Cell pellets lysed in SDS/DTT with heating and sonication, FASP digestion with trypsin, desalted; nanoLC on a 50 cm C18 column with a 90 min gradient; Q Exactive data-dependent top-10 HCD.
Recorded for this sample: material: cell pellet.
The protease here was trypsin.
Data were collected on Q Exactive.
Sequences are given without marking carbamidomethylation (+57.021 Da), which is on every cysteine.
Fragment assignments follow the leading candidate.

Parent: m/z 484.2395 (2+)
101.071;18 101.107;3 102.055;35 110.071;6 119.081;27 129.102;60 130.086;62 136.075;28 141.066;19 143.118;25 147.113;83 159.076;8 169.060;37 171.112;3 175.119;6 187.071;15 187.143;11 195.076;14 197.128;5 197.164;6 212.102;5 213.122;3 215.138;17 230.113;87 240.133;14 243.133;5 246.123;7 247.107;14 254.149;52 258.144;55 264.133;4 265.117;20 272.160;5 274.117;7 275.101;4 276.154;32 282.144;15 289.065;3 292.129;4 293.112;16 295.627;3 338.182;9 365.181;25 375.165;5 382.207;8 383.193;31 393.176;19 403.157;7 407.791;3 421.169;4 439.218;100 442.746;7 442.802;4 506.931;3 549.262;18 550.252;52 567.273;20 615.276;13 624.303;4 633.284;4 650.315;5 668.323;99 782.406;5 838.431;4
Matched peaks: 147.113 is y1 +K, 276.154 is y2 +E, 439.218 is y3 +Y, 567.273 is y4 +Q, 668.323 is y5 +T, 838.431 is y7 +GI, 187.071 is b2 +EG, 129.102 is y1-H2O, 130.086 is y1-NH3, 258.144 is y2-H2O, 549.262 is y4-H2O, 550.252 is y4-NH3, 650.315 is y5-H2O, 382.207 is y6-H2O²⁺, 169.060 is b2-H2O, 282.144 is b3-H2O, 383.193 is b4-H2O, 102.055 is a1, 159.076 is a2, 272.160 is a3, 143.118 is int GI-CO, 171.112 is int GI, 187.143 is int IT-CO, 197.128 is int IT-H2O, 212.102 is int TQ-H2O, 215.138 is int IT, 230.113 is int TQ, 264.133 is int QY-CO, 265.117 is int YE-CO, 275.101 is int YE-H2O, 292.129 is int QY, 293.112 is int YE, 375.165 is int TQY-H2O, 393.176 is int TQY, 403.157 is int QYE-H2O, 421.169 is int QYE, 101.071 is imm Q, 101.107 is imm K, 136.075 is imm Y
Putative peptide: EGITQYEK
P(correct): 0.99
Lower-ranked matches: none found
Mods: none
Elemental formula: C42H66N10O16
Calculated monoisotopic mass: 966.4658 Da
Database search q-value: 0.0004
Order not shown by the fragments: none